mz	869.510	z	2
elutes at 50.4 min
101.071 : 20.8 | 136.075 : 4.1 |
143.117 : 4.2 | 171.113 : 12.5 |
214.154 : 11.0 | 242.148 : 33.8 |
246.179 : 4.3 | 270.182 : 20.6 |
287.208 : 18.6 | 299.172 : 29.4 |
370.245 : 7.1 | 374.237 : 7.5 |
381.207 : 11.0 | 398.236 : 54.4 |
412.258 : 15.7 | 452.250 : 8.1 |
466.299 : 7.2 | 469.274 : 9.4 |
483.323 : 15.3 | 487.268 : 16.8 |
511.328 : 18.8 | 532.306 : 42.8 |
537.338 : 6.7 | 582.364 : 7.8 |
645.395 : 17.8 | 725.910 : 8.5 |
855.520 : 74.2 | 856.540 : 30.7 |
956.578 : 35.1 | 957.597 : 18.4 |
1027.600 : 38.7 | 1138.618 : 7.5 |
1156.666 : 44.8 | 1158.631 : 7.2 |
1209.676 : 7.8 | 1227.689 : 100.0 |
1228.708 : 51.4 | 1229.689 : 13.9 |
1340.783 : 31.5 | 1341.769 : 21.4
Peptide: VGLQIAEATPLIGTQVK
Estimated probability: 99%
Modifications: none; Backbone bonds with an ion: 11 of 16; Source protein: Menaquinol:cytochrome c reductase cytochrome b subunit (qcrB, P46912); Protein's organism: Bacillus subtilis; Measured neutral mass: 1737.005 Da
Fragment assignments:
* 246.18 = y2
* 374.24 = y3
* 532.31 = y5
* 645.40 = y6
* 855.52 = y8
* 956.58 = y9
* 1027.60 = y10
* 1156.67 = y11
* 1227.69 = y12
* 1340.78 = y13
* 270.18 = b3
* 398.24 = b4
* 511.33 = b5
* 582.36 = b6
* 1209.68 = y12-18
* 725.91 = y14-18^2
* 381.21 = b4-17
* 370.25 = a4
* 143.12 = internal GL-28
* 171.11 = internal GL
* 214.15 = internal LQ-28
* 242.15 = internal LQ
* 299.17 = internal GLQ
* 412.26 = internal GLQI
* 101.07 = immonium Q

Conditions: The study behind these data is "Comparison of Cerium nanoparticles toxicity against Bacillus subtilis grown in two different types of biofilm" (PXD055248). Sampled organism(s): Bacillus subtilis. The proteins underwent trypsin digestion. Spectra from Q Exactive.